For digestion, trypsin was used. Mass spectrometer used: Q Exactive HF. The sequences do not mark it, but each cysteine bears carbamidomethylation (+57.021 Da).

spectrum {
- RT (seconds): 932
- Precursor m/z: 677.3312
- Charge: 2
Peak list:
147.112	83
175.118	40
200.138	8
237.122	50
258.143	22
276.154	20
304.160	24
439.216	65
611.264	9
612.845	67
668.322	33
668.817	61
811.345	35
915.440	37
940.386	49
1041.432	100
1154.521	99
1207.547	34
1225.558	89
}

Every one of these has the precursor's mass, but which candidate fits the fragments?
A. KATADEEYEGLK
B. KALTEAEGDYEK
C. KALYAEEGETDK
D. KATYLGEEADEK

Option B.

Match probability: 99%
Identified fragments: y1 = 147.112, b2 = 200.138, y2-18 = 258.143, y2 = 276.154, y3 = 439.216, y5 = 611.264, precursor-18^2 = 668.322, precursor-17^2 = 668.817, y7 = 811.345, b9 = 915.440, y8 = 940.386, y9 = 1041.432, y10 = 1154.521, b11 = 1207.547, y11 = 1225.558